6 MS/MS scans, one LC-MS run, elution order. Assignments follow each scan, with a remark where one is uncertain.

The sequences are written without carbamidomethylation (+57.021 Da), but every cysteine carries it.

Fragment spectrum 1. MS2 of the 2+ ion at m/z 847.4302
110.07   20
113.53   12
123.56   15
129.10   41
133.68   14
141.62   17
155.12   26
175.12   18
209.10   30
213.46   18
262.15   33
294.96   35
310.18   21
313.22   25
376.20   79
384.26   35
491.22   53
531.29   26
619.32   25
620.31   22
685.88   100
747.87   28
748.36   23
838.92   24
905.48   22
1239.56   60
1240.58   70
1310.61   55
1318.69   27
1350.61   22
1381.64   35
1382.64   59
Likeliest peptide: KALAAGGYDVEKN(+0.98)NSR, 95%
Mods: deamidation on N13
Chemical formula: C71H116N22O26
Calculated monoisotopic mass: 1692.8431 Da
Precursor mass error: +1.6 ppm
Neutral mass: 1692.846 Da
Residues whose order the peaks leave open: K1-A2, G6-V10
Fragment assignments: 175.12: y1, 262.15: y2, 313.22: b3, 376.20: y3, 384.26: b4, 491.22: y4, 619.32: y5, 747.87: y14++, 748.36: y6, 838.92: p-NH3++, 1239.56: y11, 1310.61: y12, 1381.64: y13, 1382.64: y13 M+1

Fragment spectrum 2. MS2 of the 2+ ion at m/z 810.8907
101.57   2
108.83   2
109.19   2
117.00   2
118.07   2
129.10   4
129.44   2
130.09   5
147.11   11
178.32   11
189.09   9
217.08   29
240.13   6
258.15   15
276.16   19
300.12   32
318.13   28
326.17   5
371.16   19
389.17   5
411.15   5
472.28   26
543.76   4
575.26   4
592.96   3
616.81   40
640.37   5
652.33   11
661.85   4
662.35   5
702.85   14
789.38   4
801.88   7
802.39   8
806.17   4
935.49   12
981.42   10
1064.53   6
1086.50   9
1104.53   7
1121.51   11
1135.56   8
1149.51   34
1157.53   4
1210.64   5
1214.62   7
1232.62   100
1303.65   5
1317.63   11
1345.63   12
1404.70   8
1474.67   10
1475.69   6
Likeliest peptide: SETAPAETATPAPVEK, carrying a sodium ion in place of a proton (+21.982 Da) at an undetermined site, 90%
Neutral mass: 1619.767 Da
Fragment assignments: 129.10: y1-H2O, 130.09: y1-NH3, 147.11: y1, 189.09: a2, 217.08: b2, 240.13: int(APA), 258.15: y2-H2O, 276.16: y2, 300.12: b3-H2O, 318.13: b3, 326.17: int(PVE), 371.16: b4-H2O, 389.17: b4, 472.28: y4, 616.81: y12++, 640.37: y6, 652.33: y13++, 702.85: y14++, 801.88: p-H2O++, 802.39: p-NH3++, 981.42: b10, 1064.53: y10, 1121.51: a12, 1135.56: y11, 1149.51: b12, 1214.62: y12-H2O, 1232.62: y12, 1303.65: y13, 1317.63: a14, 1345.63: b14, 1404.70: y14, 1474.67: b15

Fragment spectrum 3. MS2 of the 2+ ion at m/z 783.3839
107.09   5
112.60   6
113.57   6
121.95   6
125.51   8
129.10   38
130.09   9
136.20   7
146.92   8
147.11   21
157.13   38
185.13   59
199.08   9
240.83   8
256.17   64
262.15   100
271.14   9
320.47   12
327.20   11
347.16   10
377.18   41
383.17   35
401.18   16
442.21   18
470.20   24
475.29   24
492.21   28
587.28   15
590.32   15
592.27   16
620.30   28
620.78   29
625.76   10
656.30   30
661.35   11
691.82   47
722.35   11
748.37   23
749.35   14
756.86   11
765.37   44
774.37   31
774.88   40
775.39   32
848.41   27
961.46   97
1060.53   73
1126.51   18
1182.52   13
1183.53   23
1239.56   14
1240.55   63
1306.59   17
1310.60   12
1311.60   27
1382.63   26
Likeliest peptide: ALAAGGYDVEKNN(+0.98)SR, 90%
Mods: deamidation on N13
Chemical formula: C65H104N20O25
Calculated monoisotopic mass: 1564.7481 Da
Precursor mass error: +3.3 ppm
Neutral mass: 1564.753 Da
Residues whose order the peaks leave open: A1-L2, G5-V9, E10-N12, S14-R15
Fragment assignments: 157.13: a2, 185.13: b2, 256.17: b3, 262.15: y2, 327.20: b4, 377.18: y3, 748.37: y6, 774.37: p-H2O++, 774.88: p-NH3++, 1239.56: y11, 1310.60: y12

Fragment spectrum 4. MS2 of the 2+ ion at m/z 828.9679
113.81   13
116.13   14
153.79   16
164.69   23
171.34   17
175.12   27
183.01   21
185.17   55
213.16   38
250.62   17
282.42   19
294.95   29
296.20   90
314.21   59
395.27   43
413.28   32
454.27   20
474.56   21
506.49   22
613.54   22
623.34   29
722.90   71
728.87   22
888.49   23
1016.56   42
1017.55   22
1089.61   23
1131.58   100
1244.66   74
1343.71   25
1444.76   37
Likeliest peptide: VLTVIN(+0.98)QTQKENLR, 80%; VLTVINQ(+0.98)TQKENLR, 20%
Neutral mass: 1655.921 Da
Fragment assignments (best match): 175.12: y1, 185.17: a2, 213.16: b2, 296.20: b3-H2O, 314.21: b3, 395.27: b4-H2O, 413.28: b4, 722.90: y12++, 888.49: y7, 1016.56: y8, 1131.58: y9, 1244.66: y10, 1343.71: y11, 1444.76: y12

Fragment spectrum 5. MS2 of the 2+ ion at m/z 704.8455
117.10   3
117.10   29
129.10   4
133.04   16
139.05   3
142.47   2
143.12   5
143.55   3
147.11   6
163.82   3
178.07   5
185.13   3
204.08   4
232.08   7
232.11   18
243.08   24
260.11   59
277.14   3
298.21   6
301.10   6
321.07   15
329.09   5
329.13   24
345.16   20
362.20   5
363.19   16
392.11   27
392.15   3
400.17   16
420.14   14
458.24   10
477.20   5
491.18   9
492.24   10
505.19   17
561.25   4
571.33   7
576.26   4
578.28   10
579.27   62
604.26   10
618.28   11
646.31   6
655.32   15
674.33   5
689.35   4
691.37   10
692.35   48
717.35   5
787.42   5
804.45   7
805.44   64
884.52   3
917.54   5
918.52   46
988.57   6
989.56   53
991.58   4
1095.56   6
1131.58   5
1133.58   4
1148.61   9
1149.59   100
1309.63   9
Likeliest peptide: VCCALLISESQ(+0.98)K, 98%
Mods: deamidation on Q11
Chemical formula: C58H101N15O21S2
Calculated monoisotopic mass: 1407.6738 Da
Precursor mass error: +1.9 ppm
Neutral mass: 1407.676 Da
Residues whose order the peaks leave open: S10-Q11
Fragment assignments: 129.10: y1-H2O, 133.04: imm C(cam), 147.11: y1, 185.13: int(AL), 204.08: int(CA-CO), 232.08: int(CA), 232.11: a2, 260.11: b2, 298.21: int(ALL), 321.07: int(CC), 345.16: int(CAL), 363.19: y3, 392.11: int(CCA), 420.14: b3, 458.24: int(CALL), 491.18: b4, 492.24: y4, 505.19: int(CCAL), 561.25: y5-H2O, 576.26: a5, 579.27: y5, 604.26: b5, 646.31: y11-H2O++, 655.32: y11++, 689.35: a6, 692.35: y6, 717.35: b6, 787.42: y7-H2O, 805.44: y7, 918.52: y8, 989.56: y9, 1131.58: y10-H2O, 1149.59: y10, 1309.63: y11

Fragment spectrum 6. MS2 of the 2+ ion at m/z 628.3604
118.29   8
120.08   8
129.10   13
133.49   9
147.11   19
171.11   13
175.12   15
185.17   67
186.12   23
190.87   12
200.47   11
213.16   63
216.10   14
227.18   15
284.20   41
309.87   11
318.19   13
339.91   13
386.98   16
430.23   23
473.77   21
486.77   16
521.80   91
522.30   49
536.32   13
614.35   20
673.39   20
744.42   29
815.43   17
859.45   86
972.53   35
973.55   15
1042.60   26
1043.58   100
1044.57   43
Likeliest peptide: IVALN(+0.98)AHTFLR, 99%
Mods: deamidation on N5
Chemical formula: C58H94N16O15
Calculated monoisotopic mass: 1254.7085 Da
Precursor mass error: -1.8 ppm
Neutral mass: 1254.706 Da
Residues whose order the peaks leave open: I1-V2, T8-L10
Fragment assignments: 120.08: imm F, 171.11: int(VA), 175.12: y1, 185.17: a2, 213.16: b2, 284.20: b3, 430.23: y7++, 486.77: y8++, 522.30: y9++, 536.32: y4, 673.39: y5, 744.42: y6, 859.45: y7, 972.53: y8, 1043.58: y9

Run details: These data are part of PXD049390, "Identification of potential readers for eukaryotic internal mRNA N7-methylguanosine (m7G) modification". The material is from Homo sapiens. The study looks for proteins that preferentially bind internal N7-methylguanosine (m7G) in mRNA. Biotinylated in vitro transcribed RNA probes carrying unmodified G or m7G were incubated with HepG2 cell lysate, and the streptavidin pull-downs were analysed by gel-fractionated protein mass spectrometry, one sample per probe split into 10 gel bands. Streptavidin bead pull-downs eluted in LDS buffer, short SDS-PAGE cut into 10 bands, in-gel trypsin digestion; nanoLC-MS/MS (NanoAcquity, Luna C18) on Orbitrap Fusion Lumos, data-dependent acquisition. Sample conditions: strain: HepG2; material: cell lysate; extract: biotinylated RNA probe streptavidin pull-down; fraction: gel band 06. Proteins were cut into peptides with trypsin. Instrument for these spectra: Orbitrap Fusion Lumos.